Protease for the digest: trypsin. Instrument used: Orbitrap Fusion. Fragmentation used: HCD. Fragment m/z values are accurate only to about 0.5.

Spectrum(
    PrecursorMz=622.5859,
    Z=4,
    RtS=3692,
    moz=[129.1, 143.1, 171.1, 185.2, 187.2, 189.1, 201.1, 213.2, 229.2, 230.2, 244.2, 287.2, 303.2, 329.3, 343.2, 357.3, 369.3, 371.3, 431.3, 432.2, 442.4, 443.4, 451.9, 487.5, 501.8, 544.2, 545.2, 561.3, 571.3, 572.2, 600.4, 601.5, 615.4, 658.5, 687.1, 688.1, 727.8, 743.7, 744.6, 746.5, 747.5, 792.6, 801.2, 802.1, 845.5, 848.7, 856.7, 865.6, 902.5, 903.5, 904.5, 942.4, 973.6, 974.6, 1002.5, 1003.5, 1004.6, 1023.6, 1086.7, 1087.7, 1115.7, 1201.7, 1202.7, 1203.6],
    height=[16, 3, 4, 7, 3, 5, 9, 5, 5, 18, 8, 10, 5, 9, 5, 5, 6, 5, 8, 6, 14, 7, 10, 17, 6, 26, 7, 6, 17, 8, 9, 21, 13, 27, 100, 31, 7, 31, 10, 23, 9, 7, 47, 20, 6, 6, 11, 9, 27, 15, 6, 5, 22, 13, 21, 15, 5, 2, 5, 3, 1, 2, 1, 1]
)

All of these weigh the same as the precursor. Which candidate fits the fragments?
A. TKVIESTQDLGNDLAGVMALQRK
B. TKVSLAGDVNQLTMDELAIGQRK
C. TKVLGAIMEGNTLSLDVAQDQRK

TKVIESTQDLGNDLAGVMALQRK, option A. Match counts for b and y ions: 25 for A, 11 for B and 9 for C.

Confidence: 99%
Marked peaks: y1-H2O 129.1, b2-NH3 213.2, b2 230.2, y2 303.2, b3 329.3, y3 431.3, b4 442.4, y8++ 451.9, y9++ 487.5, b9++ 501.8, b5 571.3, b5 13C 572.2, y11++ 601.5, y5 615.4, y12++ or b6 658.5, y13++ 687.1, y14++ 743.7, y6 746.5, y6 13C 747.5, y15++ 801.2, y7 845.5, y8 902.5, y8 13C 903.5, y9 973.6, y9 13C 974.6, b9 1002.5, b9 13C 1003.5, y19++ 1023.6, y10 1086.7, b10 1115.7, y11 1201.7, y11 13C 1202.7